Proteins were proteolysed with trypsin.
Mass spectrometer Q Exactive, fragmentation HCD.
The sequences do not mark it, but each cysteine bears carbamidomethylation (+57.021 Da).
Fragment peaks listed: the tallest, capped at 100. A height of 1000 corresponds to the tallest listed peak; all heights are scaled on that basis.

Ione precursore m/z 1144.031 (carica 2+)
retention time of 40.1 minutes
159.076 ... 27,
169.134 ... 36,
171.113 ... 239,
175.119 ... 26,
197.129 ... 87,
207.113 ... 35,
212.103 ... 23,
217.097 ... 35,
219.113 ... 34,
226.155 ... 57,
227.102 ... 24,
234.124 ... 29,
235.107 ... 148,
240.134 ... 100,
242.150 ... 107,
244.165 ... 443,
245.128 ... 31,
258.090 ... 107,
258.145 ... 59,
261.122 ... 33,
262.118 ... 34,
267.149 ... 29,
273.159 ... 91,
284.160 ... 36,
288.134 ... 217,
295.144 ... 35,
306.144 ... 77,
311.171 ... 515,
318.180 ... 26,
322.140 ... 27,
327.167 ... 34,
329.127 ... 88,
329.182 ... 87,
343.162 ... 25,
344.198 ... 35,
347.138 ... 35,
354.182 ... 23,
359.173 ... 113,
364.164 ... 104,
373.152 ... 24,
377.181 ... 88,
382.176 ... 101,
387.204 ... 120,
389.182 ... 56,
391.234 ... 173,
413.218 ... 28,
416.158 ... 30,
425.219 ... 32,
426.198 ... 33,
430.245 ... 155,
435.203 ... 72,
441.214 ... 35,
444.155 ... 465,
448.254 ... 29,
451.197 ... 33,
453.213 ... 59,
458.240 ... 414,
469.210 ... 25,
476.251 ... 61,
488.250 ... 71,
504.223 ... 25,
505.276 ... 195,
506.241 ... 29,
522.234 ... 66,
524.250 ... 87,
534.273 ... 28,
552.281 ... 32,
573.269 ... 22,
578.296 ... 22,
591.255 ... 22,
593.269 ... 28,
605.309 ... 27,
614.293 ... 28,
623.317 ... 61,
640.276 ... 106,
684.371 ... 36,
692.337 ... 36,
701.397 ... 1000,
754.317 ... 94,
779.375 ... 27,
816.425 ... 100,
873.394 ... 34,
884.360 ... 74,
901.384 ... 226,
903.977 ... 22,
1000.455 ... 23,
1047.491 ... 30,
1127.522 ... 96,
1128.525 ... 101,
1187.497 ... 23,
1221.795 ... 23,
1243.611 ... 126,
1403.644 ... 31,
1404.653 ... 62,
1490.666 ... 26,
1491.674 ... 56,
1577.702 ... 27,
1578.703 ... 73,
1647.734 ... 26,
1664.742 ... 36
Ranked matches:
* AVASFFSSSCVPCADPVNFPK (99%)
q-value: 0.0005 | Observed mass: 2286.047 Da
Explained peaks:
  159.076 internal AS
  169.134 internal VP-CO
  171.113 b2
  197.129 internal VP
  207.113 internal SF-CO
  217.097 internal SF-H2O
  226.155 y2-H2O
  234.124 internal NF-CO
  235.107 internal SF
  240.134 internal VAS-H2O
  242.150 b3
  244.165 y2
  245.128 internal FP
  258.090 internal PC
  258.145 internal VAS
  262.118 internal NF
  267.149 internal FF-CO
  288.134 internal ASF-H2O
  295.144 internal FF
  306.144 internal ASF
  311.171 b4-H2O
  322.140 internal FSS
  329.127 internal PCA
  329.182 b4
  347.138 internal SCV
  359.173 internal NFP
  364.164 internal SFF-H2O
  382.176 internal SFF
  391.234 y3
  426.198 internal DPVN
  444.155 internal PCAD
  448.254 a5
  453.213 internal ASFF
  458.240 b5-H2O
  469.210 internal SFFS
  476.251 b5
  488.250 y4-NH3
  505.276 y4
  605.309 b6-H2O
  623.317 b6
  640.276 internal PCADPV
  684.371 y6-NH3
  692.337 b7-H2O
  701.397 y6
  779.375 b8-H2O
  816.425 y7
  1047.491 y9
  1127.522 y10-NH3
  1128.525 y10-NH3+i
  1243.611 y11
  1403.644 y12
  1490.666 y13
  1577.702 y14
  1664.742 y15